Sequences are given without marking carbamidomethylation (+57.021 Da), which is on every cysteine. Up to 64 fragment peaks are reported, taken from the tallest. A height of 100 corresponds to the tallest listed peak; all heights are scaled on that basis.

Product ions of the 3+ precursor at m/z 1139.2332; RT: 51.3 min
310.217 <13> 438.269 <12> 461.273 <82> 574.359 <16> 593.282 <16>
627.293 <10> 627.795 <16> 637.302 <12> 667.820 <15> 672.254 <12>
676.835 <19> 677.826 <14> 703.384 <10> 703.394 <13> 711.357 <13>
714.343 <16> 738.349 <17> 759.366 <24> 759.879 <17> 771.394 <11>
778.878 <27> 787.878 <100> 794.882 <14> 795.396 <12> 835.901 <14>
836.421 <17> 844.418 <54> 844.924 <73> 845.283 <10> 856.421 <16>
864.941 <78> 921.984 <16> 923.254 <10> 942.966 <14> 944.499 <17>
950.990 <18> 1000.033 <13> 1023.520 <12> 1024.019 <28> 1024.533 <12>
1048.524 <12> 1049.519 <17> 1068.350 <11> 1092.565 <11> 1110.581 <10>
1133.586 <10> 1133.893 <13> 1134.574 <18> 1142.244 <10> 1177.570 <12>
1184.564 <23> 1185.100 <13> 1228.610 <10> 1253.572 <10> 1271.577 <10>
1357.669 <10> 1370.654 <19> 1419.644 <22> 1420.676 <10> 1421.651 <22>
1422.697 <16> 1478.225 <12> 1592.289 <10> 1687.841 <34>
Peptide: TVIGDHGDEIFSVFGIPVLQDGASEEEINLSK
Confidence in the match: 0.90
Chemical formula: C151H235N37O53 | Calculated mass: 3414.6831 Da | Precursor error: -1.6 ppm | Share of listed intensity explained: 59% | Neutral mass: 3414.678 Da | Order not shown by the fragments: T1-F11, P17-L19, Q20-A23, S24-E26, N29-K32
Annotated peaks: 438.269 is int. PVLQ; 461.273 is y4+; 574.359 is y5+; 627.293 is b12-H2O++; 637.302 is y12-H2O++; 676.835 is b13-H2O++; 703.394 is y6+; 759.366 is b14++; 778.878 is b15-H2O++; 787.878 is b15++; 844.418 is b16++; 844.924 is b16++ M+1; 856.421 is y16-NH3++; 864.941 is y16++; 1023.520 is y19++; 1024.019 is y19++ M+1; 1048.524 is y9+; 1184.564 is b11+; 1253.572 is b12-H2O+; 1271.577 is b12+; 1370.654 is b13+; 1419.644 is y13+; 1421.651 is b27++; 1478.225 is b28++; 1687.841 is b16+

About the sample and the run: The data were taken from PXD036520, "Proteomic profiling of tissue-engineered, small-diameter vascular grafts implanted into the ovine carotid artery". Species: Ovis aries. Proteomic profiling of biodegradable small-diameter tissue-engineered vascular grafts explanted from the sheep carotid artery after long-term implantation, to find molecular signatures of graft remodelling or failure. Grafts are compared with intact contralateral carotid arteries from the same animals. For digestion, trypsin was used. The measurements were made on timsTOF Pro.